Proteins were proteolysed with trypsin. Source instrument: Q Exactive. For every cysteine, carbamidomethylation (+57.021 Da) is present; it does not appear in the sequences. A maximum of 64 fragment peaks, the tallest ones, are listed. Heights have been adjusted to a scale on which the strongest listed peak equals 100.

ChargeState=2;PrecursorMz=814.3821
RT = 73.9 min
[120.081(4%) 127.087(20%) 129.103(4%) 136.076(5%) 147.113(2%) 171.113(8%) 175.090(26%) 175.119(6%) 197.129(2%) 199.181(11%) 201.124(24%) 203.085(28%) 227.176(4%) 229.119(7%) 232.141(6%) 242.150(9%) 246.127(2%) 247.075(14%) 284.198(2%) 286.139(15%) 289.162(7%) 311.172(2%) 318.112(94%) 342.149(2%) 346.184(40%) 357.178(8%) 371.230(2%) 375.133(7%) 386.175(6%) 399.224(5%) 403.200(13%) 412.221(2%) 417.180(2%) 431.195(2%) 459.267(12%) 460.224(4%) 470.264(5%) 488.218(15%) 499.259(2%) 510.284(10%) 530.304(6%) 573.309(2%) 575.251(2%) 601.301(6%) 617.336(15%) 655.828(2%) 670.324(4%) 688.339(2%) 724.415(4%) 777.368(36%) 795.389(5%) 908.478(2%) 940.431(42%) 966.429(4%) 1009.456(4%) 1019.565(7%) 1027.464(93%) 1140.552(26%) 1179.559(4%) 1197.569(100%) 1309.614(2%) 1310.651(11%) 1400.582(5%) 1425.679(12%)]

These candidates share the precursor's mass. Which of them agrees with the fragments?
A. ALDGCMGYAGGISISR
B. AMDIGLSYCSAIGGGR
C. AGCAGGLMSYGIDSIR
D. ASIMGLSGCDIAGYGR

Selected: B, AMDIGLSYCSAIGGGR. Looking at matched b and y ions, we get 2 for A, 21 for B, 1 for C and 5 for D.

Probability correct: 0.99
Peak annotations:
y1	175.119
y2	232.141
y3	289.162
y4	346.184
y5	459.267
y6	530.304
y7	617.336
y8	777.368
y9	940.431
y10	1027.464
y11	1140.552
y12	1197.569
y13	1310.651
y13++	655.828
y14	1425.679
b2	203.085
b3	318.112
b4	431.195
b5	488.218
b6	601.301
b7	688.339
y10-H2O	1009.456
y12-H2O	1179.559
b7-H2O	670.324
a2	175.090
a4	403.200
a5	460.224
a6	573.309
internal IG	171.113
internal LS	201.124
internal DI	229.119
internal AIG	242.150
internal MD	247.075
internal IGL	284.198
internal DIG	286.139
internal IGLS	371.230
internal DIGL	399.224
internal MDIG	417.180
imm(Y)	136.076